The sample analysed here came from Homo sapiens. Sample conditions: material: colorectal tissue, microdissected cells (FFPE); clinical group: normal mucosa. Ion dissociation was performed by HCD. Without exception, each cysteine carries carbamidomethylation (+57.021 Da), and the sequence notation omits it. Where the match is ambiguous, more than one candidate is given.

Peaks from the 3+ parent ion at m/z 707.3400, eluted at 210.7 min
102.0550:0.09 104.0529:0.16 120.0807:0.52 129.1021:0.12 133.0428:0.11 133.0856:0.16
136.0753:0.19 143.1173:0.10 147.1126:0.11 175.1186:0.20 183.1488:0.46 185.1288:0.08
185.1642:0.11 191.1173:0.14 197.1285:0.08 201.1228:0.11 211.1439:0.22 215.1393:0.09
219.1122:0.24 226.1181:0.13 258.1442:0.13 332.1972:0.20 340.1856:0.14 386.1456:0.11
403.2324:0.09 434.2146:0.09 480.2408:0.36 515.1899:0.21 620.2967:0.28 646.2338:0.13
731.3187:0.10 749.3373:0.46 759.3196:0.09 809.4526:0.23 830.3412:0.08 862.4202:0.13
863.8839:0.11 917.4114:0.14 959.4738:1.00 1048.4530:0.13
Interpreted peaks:
175.12 y(1)
434.21 y(3)
620.30 y(4)
749.34 y(5)
862.42 y(6)
959.47 y(7)
480.24 y(7)^2+
219.11 b(2)
332.20 b(3)
403.23 b(4)
917.41 b(8)
1048.45 b(9)
191.12 a(2)
183.15 IP-28 internal
185.13 IA internal
211.14 IP internal
226.12 PQ internal
340.19 PIE internal
386.15 PQC internal
515.19 PQCE internal
646.23 PQCEM internal
102.06 Imm-E
104.05 Imm-M
120.08 Imm-F
133.04 Imm-C(cam)
Candidates, best first:
  AFIAPQCEMIPIEWVCR - 0.99
Mods: only the fixed ones
Formula: C95H146N24O25S3
Calculated monoisotopic mass: 2119.0053 Da
Mass error: -3.4 ppm
Intensity explained: 76%
Bonds covered: 11 of 16
Taxon: Homo sapiens